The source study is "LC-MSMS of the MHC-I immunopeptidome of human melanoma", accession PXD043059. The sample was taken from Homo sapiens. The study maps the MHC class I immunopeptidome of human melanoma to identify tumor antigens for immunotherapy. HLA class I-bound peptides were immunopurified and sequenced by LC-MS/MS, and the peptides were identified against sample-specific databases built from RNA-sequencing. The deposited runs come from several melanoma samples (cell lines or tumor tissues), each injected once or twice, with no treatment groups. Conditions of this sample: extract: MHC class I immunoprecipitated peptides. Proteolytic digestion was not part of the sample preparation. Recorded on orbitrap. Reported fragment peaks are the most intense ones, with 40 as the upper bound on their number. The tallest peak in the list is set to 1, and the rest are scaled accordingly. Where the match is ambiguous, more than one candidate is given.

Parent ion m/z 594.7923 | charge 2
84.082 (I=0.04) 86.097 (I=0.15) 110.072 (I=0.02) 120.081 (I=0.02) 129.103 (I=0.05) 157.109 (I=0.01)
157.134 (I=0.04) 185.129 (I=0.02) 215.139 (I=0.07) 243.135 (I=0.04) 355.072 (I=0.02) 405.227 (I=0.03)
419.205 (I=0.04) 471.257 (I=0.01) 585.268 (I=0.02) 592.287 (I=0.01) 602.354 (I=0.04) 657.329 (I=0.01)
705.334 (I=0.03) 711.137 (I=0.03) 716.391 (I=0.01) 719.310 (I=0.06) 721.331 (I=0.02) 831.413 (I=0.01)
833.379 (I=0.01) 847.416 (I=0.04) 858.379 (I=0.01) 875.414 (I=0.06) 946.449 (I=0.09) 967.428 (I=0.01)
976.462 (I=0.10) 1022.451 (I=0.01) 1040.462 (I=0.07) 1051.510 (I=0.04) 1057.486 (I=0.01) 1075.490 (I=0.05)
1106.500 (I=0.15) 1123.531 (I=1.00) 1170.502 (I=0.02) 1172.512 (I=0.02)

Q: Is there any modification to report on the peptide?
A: No, none to report.

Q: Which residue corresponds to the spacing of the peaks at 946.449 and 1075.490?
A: Measured gap 129.041 versus residue mass 129.043: a match to glutamate (E).

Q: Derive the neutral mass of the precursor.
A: The m/z less the proton mass (1.00728), all multiplied by 2, is 1187.570 Da.

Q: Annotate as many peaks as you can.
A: K-17 immonium = 84.08, L/I immonium = 86.10, a2 = 215.14, b2 = 243.14, internal-PSASK = 471.26, y6 = 602.35, y7 = 716.39, y8 = 831.41, y9 = 946.45, b10-17 = 1040.46, b10 = 1057.49, y10 = 1075.49

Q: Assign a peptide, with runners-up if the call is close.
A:
* IEDDNPSASKI	99%
Probable second peptide in the scan: RFDNADRM[Oxidation]F, 2+, precursor 594.27. Ions: b3 = 419.21, b6 = 719.31, b7 = 875.41, b8 = 1022.45